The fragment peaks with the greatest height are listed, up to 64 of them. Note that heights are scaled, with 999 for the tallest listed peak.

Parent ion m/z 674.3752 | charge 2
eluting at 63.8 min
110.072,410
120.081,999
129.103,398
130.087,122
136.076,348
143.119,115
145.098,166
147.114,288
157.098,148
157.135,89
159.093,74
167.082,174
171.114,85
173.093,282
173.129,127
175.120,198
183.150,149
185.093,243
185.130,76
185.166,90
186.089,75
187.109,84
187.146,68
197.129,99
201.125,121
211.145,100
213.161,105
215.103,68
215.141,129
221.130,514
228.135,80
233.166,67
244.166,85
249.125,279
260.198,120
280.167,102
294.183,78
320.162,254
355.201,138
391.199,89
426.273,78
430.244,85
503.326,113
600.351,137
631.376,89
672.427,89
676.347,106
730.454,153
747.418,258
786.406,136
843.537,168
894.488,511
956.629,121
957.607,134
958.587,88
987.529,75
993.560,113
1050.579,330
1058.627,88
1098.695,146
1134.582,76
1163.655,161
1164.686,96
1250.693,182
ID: PSLGVFFASVAPR [50%]; PSIGVFFASVAPR [50%]
The sequence fits with Ile and with Leu.
Precursor neutral mass: 1346.736 Da
Peaks accounted for for the first candidate: 120.081: immonium F | 157.098: a2 | 167.082: b2-H2O | 175.120: y1 | 185.093: b2 | 280.167: b3-H2O | 355.201: b4 | 600.351: y6 | 747.418: y7 | 894.488: y8 | 987.529: b10-H2O | 993.560: y9 | 1050.579: y10 | 1163.655: y11 | 1250.693: y12

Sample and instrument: Protein digestion was performed with trypsin. Note that fragmentation was by HCD.